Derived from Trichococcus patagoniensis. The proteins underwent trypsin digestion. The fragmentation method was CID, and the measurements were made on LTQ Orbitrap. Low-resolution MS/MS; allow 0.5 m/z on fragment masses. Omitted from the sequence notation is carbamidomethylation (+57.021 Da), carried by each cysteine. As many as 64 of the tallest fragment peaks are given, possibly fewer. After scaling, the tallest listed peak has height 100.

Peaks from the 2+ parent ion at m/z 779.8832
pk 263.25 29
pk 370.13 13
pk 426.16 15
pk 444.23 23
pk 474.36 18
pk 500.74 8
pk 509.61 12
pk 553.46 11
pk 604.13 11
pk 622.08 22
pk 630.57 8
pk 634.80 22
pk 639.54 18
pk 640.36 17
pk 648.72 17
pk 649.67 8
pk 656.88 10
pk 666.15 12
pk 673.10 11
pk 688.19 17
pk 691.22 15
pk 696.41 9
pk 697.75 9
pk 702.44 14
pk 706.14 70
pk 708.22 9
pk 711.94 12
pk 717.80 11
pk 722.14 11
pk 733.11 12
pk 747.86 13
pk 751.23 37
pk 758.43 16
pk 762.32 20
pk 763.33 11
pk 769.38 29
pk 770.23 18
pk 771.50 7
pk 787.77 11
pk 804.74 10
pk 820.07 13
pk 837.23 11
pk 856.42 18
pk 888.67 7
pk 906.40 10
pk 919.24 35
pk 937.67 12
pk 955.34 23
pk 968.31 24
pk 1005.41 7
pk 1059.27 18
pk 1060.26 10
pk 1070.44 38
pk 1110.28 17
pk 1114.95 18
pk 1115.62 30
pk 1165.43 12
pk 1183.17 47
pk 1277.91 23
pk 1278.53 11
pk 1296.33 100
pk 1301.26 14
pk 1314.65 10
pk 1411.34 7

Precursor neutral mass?
1557.752 Da, where the mass equals 2 times (m/z − 1.00728).

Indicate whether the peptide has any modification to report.
Nope.

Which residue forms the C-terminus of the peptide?
Residue: glutamate (E).

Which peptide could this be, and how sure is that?
EKGEPVESVDLLDE, 99%

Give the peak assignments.
1070.44 b10; 751.23 b7-H2O; 919.24 y8; 1115.62 y10; 769.38 b7; 263.25 y2; 444.23 b4; 955.34 b9; 856.42 b8; 770.23 b7 iso1; 426.16 b4-H2O; 1165.43 b11-H2O; 604.13 y5; 1278.53 b12-H2O

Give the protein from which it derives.
Protein RecA (recA, A0A2T5ILH1), residues 343 to 356.

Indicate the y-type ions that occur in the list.
y2, y5, y8 and y10.